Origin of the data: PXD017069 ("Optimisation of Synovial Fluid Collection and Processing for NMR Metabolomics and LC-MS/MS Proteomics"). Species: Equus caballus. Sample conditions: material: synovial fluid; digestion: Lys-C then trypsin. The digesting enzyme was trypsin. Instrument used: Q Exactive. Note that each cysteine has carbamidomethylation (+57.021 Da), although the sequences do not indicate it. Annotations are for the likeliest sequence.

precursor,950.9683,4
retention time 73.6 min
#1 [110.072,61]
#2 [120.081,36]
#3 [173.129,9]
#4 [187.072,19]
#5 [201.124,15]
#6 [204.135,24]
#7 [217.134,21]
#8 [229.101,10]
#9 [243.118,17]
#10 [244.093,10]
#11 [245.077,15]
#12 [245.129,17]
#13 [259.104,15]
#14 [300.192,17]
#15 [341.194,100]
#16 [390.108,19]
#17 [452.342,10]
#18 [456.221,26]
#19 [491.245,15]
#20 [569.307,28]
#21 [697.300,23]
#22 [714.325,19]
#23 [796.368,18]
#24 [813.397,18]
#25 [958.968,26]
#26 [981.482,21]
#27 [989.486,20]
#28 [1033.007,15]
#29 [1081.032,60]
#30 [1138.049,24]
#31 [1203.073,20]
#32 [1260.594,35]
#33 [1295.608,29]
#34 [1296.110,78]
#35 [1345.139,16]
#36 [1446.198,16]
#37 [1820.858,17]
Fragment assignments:
* 204.135 = y2
* 341.194 = y3
* 456.221 = y4
* 569.307 = y5
* 989.486 = y8
* 958.968 = y17++
* 1081.032 = y19++
* 1138.049 = y20++
* 1295.608 = y23++
* 1345.139 = y24++
* 714.325 = b8
* 813.397 = b9
* 697.300 = b8-NH3
* 796.368 = b9-NH3
* 981.482 = b11-H2O
* 173.129 = SL-CO internal
* 187.072 = AD internal
* 201.124 = SL internal
* 217.134 = PF-CO internal
* 229.101 = PM internal
* 244.093 = EN internal
* 245.077 = DE internal
* 245.129 = PF internal
* 259.104 = SNG internal
* 300.192 = VSL internal
* 110.072 = imm(H)
* 120.081 = imm(F)
* 1296.110 = y23++ isotope
Ranking: {"VSNGAGPMVVSLVADENPFAQGALRSEDCFILDHGK": "90%"}
Calculated mass: 3799.8298 Da
Precursor error: +3.8 ppm
Intensity explained: 82%
Cleavages seen: 12 of 35
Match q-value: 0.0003
Protein: Gelsolin (GSN, Q28372)
Protein positions: 252-287
Species: Equus caballus
Precursor neutral mass: 3799.844 Da
Order not shown by the fragments: V1-M8, V10-L12, A14-E16, P18-F19, A20-D28, C29-I31, G35-K36